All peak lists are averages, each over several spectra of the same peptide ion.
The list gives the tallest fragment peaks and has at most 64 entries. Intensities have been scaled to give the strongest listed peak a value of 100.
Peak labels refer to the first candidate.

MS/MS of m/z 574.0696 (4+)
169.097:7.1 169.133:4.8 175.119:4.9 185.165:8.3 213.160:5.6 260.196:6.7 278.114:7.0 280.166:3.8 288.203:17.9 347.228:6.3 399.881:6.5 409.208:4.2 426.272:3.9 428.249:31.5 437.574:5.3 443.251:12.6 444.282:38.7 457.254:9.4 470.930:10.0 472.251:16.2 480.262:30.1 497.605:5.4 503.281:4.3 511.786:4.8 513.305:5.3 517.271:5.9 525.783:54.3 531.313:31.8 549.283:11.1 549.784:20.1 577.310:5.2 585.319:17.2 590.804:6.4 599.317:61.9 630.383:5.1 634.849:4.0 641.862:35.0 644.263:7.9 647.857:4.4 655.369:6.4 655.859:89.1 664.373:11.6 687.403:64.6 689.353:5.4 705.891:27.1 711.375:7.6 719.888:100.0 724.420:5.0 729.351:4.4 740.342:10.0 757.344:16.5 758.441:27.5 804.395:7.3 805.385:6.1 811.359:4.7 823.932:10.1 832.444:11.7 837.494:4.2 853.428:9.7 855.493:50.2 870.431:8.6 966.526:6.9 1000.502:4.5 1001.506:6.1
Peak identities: b11^2+ 719.89, b10^2+ 655.86, y7 687.40, b9^2+ 599.32, b8^2+ 525.78, y9 855.49, y4 444.28, y5 531.31, y9^2+ 428.25, b11^3+ 480.26, y8 758.44, b4 472.25, b14^2+ 832.44, b14-NH3^2+ 823.93, b7^2+ 457.25, b11-NH3^2+ 711.38, internal-PA 169.10, y10-NH3 966.53, y2 260.20, b9^3+ 399.88, b9-NH3^2+ 590.80, y3 347.23, b8-NH3^2+ 517.27, b10^3+ 437.57, y5-H2O 513.31, y6 630.38, y4-H2O 426.27
Proposed peptides:
1) SRLDVWRHFLQPAGVSPSLK (99%)
Mods: none | Calculated mass: 2292.2491 Da | Share of listed intensity explained: 68% | Bond coverage: 13 of 19 | Order not shown by the fragments: S1-D4, V5-R7, L19-K20

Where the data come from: The sample was taken from Escherichia coli. MS2 fragmentation method: HCD.